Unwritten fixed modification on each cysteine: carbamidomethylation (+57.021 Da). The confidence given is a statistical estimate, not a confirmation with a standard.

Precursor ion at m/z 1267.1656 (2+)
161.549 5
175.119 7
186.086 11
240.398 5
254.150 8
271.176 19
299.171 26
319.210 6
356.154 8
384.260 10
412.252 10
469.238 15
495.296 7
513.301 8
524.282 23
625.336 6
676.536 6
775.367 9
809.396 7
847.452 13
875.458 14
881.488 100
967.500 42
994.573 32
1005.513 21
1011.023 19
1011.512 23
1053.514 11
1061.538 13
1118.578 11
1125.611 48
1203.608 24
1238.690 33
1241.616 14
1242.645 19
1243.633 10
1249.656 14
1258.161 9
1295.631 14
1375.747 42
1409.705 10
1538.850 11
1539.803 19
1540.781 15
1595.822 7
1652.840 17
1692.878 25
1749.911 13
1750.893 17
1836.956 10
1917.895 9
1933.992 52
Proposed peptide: GGALLTSPSGPGYHIMLPFITTFR
Reliability: firm
Modifications: none; Chemical formula: C118H181N29O31S; Matched intensity: 68%; Bond coverage: 16 of 23; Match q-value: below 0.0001; Source protein: Erlin-1 (ERLIN1, O75477); Protein's organism: Homo sapiens; Residues whose order the peaks leave open: G1-A3, S9-G10, G12-Y13, F19-I20, T21-F23
Fragment assignments:
* 175.12 = y1
* 186.09 = b3
* 271.18 = a4
* 299.17 = b4
* 384.26 = a5
* 412.25 = b5
* 495.30 = b6-H2O
* 513.30 = b6
* 524.28 = y4
* 875.46 = b18 2+
* 881.49 = y7
* 967.50 = y17 2+
* 994.57 = y8
* 1005.51 = b20 2+
* 1011.02 = y18 2+
* 1061.54 = y19 2+
* 1125.61 = y9
* 1238.69 = y10
* 1258.16 = parent-H2O 2+
* 1295.63 = b14
* 1375.75 = y11
* 1595.82 = y13
* 1652.84 = b17
* 1692.88 = y14
* 1749.91 = b18
* 1836.96 = y16
* 1933.99 = y17

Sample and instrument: The material is from Homo sapiens. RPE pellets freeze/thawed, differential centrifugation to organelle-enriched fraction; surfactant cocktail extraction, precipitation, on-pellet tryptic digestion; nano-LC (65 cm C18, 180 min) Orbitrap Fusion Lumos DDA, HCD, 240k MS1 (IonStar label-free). Conditions of this sample: material: retinal pigment epithelium, organelle-enriched fraction; clinical group: early AMD (Minnesota Grading System stage 2). Proteins were cut into peptides with trypsin. MS/MS acquired on Orbitrap Fusion Lumos.